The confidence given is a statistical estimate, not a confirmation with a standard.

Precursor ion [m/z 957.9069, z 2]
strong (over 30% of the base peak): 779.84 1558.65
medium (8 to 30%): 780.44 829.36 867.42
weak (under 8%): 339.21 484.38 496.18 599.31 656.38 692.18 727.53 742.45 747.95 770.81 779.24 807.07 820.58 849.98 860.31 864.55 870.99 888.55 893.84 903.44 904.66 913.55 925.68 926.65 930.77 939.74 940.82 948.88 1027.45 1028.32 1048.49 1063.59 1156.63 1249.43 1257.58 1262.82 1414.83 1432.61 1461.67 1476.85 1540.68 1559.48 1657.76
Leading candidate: [+57.0215]-ISVPGM[+15.9949]TEC[+57.0215]PNC[+57.0215]GEYK
Estimated confidence: possible
Alternative assignments: [+57.0215]-ISVP[+15.9949]GMTEC[+57.0215]PNC[+57.0215]GEYK (unlikely)
The site of the modification is ambiguous.
Precursor neutral mass: 1913.799 Da
Peak assignments for the leading candidate:
867.42  y7
1027.45  y8 +C[+57.0215]
1257.58  y10 +TE
1558.65  y13 +PGM[+15.9949]
779.84  y13²⁺
829.36  y14²⁺ +V
888.55  b8
1048.49  b9 +C[+57.0215]
1540.68  y13-H2O
770.81  y13-H2O²⁺
339.21  b3-H2O
1028.32  y8 iso1
1559.48  y13 iso1

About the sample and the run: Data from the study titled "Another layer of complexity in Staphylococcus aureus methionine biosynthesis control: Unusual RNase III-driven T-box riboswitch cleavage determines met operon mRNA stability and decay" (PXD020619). Sample source (organism): Staphylococcus aureus subsp. aureus str. Newman. Protease used: trypsin. Acquired with CID fragmentation. Fragment m/z values are accurate only to about 0.5.